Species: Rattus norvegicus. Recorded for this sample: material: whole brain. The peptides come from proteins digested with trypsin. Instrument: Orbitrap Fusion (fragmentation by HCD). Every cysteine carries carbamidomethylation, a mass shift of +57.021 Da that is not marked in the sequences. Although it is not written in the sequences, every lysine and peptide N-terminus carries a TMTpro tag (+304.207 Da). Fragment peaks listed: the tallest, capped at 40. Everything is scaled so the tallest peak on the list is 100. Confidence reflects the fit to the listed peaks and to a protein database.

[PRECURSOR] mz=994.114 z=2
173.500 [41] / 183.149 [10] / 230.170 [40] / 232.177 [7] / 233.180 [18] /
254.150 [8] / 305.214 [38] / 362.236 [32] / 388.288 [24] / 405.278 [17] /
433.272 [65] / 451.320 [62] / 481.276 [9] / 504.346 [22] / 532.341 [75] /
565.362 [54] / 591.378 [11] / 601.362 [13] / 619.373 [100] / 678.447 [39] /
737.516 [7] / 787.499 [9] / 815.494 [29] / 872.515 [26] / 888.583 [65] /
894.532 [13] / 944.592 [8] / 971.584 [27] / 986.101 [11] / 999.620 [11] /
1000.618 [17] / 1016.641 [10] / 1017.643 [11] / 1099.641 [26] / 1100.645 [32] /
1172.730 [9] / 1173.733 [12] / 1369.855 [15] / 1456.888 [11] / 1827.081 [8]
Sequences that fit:
#1 GAVSPVGVQPILNK, probability 99%
Modifications: only the fixed ones
Molecular formula: C78[13C]14H157N19[15N]4O24
Monoisotopic mass: 1986.2123 Da
Share of listed intensity explained: 78%
Backbone bonds with an ion: 11 of 13
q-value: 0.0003
Peak identities: 619.373: b4; 532.341: b3; 888.583: y5; 433.272: b2; 451.320: y1; 565.362: y2; 678.447: y3; 305.214: tag ion; 1100.645: b9 13C; 362.236: b1; 815.494: b6; 971.584: b8; 872.515: b7; 1099.641: b9; 504.346: a3; 405.278: a2; 601.362: b4-18; 1173.733: y8 13C; 999.620: y6-17; 1017.643: y6 13C; 591.378: a4; 1016.641: y6; 481.276: int(PVGVQ); 787.499: a6; 1172.730: y8; 254.150: int(PVG)